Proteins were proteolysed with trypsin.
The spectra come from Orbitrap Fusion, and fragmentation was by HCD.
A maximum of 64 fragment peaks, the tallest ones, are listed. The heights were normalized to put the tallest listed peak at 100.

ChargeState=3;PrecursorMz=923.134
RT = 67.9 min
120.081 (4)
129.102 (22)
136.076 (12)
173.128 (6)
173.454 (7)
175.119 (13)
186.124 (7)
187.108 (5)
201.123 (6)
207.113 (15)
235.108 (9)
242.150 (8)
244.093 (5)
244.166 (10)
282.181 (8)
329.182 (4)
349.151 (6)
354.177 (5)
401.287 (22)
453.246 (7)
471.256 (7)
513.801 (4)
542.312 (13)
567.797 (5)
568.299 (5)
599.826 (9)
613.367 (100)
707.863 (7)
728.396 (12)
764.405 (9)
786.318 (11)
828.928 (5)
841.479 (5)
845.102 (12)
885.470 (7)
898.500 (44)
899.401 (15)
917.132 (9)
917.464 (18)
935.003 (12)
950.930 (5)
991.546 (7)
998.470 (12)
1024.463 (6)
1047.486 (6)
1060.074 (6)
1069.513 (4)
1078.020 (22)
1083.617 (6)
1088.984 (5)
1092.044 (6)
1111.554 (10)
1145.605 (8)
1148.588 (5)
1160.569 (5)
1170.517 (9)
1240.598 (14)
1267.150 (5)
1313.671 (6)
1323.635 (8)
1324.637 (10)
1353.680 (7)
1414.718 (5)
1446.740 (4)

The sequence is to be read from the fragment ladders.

In neutral form, the 3+ precursor at m/z 923.134 has a mass of 2766.380 Da.

The y series goes from the C-terminus, and its starting value is water plus a proton (19.018):
y1 175.119: +156.101 = R
y3 401.287: +226.168 = tentatively L/I + L/I
y5 613.367: +212.080 = a gap, perhaps D + P
y6 728.396: +115.029 = D
y7 841.479: +113.083 = L/I
y8 898.500: +57.021 = G
y10 1083.617: +185.117 = a gap, perhaps G + K
y12 1313.671: +230.054 = tentatively D + D
y13 1414.718: +101.047 = T
From the final y ion to the full peptide (MH+): 1352.67 = a gap (residues unknown)

b-ion series, N-terminus onward, starting at 1.007 (a proton):
b2 235.108: +234.101 = a gap, perhaps A + Y, or F + S, or H + P
b3 349.151: +114.043 = N
b? 786.318: +437.167 = a gap (residues unknown)
b? 899.401: +113.083 = L/I
b? 998.470: +99.069 = V
b? 1111.554: +113.084 = L/I
b? 1240.598: +129.044 = E
b? 1353.680: +113.082 = L/I

From these steps alone: [234.101 Da]N[437.167 Da]LVLELT[230.054 Da][185.117 Da]GLD[212.080 Da][226.168 Da]R. Leu and Ile weigh the same, so both are written L.

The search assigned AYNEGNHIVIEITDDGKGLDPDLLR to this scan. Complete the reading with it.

- AY: calculated 234.100, observed 234.101
- EGNH: calculated 437.166, observed 437.167
- DD: calculated 230.054, observed 230.054
- GK: calculated 185.116, observed 185.117
- PD: calculated 212.080, observed 212.080
- LL: calculated 226.168, observed 226.168
The peptide's calculated mass is 2766.382 Da.

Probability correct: 99%
Fragment matches: [(136.076, "imm Y"), (175.119, "y1"), (186.124, "int GK"), (207.113, "a2"), (235.108, "b2"), (244.093, "int NE"), (349.151, "b3"), (401.287, "y3"), (513.801, "y9^2"), (542.312, "y10^2"), (599.826, "y11^2"), (613.367, "y5"), (707.863, "y13^2"), (728.396, "y6"), (764.405, "y14^2"), (786.318, "b7"), (828.928, "y15^2"), (841.479, "y7"), (845.102, "y23^3"), (885.470, "y16^2"), (898.500, "y8"), (899.401, "b8"), (917.132, "prec-H2O^3"), (917.464, "prec-NH3^3"), (935.003, "y17^2"), (991.546, "y18^2"), (998.470, "b9"), (1060.074, "y19^2"), (1069.513, "b20-NH3^2"), (1078.020, "b20^2"), (1083.617, "y10"), (1111.554, "b10"), (1145.605, "y21^2"), (1240.598, "b11"), (1267.150, "y23^2"), (1313.671, "y12"), (1353.680, "b12"), (1414.718, "y13")]
Likely also present: VGGGSIISLSSTGNLVYIENYAGHGTAK (3+, m/z 922.48): b6 471.256, y10 1047.486, y11 1160.569, y12 1323.635